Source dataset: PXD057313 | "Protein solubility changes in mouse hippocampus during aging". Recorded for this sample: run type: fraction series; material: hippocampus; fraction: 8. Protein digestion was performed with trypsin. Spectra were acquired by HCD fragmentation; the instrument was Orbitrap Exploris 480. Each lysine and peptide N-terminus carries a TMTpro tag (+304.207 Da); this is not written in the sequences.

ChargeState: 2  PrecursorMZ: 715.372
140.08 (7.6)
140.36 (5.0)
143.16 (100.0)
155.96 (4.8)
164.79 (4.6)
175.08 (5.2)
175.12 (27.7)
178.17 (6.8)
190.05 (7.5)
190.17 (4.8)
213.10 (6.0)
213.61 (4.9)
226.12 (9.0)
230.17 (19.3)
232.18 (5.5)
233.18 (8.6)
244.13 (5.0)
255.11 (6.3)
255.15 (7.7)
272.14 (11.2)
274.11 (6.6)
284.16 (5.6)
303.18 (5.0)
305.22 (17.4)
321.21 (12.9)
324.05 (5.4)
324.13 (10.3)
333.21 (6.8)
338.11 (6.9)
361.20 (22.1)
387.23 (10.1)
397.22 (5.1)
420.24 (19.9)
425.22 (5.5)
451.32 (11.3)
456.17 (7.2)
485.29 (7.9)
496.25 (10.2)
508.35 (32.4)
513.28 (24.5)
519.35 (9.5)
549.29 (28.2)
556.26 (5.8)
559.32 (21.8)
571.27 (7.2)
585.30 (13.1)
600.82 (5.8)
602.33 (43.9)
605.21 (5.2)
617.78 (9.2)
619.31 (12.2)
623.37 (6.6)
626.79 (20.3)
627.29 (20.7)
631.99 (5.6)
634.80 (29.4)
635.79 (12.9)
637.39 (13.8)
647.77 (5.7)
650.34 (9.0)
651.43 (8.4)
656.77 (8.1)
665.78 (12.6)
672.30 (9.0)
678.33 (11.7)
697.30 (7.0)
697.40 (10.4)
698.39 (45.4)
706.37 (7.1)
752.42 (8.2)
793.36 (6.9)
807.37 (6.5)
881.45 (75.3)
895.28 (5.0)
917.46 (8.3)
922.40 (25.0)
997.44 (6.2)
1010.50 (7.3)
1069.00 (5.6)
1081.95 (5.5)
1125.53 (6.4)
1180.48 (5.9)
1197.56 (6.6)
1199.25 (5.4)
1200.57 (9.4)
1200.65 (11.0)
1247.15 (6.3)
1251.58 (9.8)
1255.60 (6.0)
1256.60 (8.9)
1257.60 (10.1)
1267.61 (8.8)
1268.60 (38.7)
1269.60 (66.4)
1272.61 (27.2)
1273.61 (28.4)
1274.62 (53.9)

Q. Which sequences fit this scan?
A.
#1 DEEEDGK, probability 99%

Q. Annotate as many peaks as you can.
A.
whole tag 305.22
b1 420.24
y1 451.32
y2 508.35
b2 549.29
y3 623.37
a3 650.34
b3 678.33
prec-H2O++ 706.37
y4 752.42
b4 807.37
y5 881.45
b5 922.40
y6 1010.50

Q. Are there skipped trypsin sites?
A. No missed cleavages.

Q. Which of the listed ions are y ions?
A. y1, y2, y3, y4, y5 and y6.